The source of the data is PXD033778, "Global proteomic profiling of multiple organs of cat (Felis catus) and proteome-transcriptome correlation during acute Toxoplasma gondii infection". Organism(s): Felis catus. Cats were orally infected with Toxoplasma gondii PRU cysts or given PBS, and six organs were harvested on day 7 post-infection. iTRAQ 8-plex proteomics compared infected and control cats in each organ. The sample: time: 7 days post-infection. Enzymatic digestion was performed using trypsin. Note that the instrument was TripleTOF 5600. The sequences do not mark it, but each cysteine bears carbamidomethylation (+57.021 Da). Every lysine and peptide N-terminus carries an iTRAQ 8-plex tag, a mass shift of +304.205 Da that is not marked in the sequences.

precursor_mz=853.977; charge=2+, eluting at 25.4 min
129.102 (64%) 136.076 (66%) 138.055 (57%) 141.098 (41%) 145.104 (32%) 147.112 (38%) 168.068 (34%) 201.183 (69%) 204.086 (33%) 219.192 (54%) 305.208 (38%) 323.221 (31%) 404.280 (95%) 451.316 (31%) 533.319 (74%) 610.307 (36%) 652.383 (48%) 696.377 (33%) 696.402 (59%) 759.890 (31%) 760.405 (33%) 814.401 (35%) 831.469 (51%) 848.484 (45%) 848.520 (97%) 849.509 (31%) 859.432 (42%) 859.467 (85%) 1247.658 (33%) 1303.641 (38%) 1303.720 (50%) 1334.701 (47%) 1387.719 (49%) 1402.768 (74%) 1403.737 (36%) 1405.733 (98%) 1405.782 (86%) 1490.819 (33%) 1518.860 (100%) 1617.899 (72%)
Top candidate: VEYYPVSGGK (near certain)
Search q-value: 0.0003 | Source protein: Collagen type XII alpha 1 chain (COL12A1, A0ABI7XGY5) | Protein positions: 1417-1426 | Species: Felis catus | Measured neutral mass: 1705.939 Da
What each peak is:
  451.316 y1
  652.383 y4
  848.520 y6
  404.280 b1
  533.319 b2
  696.377 b3
  859.467 b4
  831.469 y6-NH3
  136.076 imm(Y)